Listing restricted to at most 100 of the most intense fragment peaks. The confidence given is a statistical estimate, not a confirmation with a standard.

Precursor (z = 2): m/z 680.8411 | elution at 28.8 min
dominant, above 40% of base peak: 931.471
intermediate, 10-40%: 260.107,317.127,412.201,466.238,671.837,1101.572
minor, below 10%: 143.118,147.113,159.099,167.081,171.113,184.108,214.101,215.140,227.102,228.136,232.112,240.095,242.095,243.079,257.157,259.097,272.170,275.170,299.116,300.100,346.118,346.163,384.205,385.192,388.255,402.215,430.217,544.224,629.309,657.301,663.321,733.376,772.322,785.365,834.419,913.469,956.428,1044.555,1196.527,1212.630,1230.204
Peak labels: 147.113 y1, 275.170 y2, 388.255 y3, 733.376 y6, 834.419 y7, 931.471 y8, 466.238 y8++, 1044.555 y9, 1101.572 y10, 260.107 b2, 317.127 b3, 430.217 b4, 629.309 y5-NH3, 913.469 y8-H2O, 242.095 b2-H2O, 243.079 b2-NH3, 299.116 b3-H2O, 300.100 b3-NH3, 412.201 b4-H2O, 232.112 a2, 402.215 a4, 671.837 precursor-H2O++, 143.118 internal GL-CO, 171.113 internal GL, 544.224 internal PTSEE
Proposed sequence: QMGLPTSEELQK
Assignment confidence: 0.99
Modified residues: none; Elemental formula: C57H97N15O21S; Theoretical neutral mass: 1359.6704 Da; Precursor mass error: -2.0 ppm; Bonds covered: 8 of 11; Neutral mass: 1359.668 Da; Order not shown by the fragments: Q1-M2, S7-E9

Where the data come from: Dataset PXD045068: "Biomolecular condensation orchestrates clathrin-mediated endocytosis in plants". Sampled organism(s): Arabidopsis thaliana. The sample: strain: PSB-D; material: cell suspension culture. Cleaved with trypsin. Instrument: Q Exactive.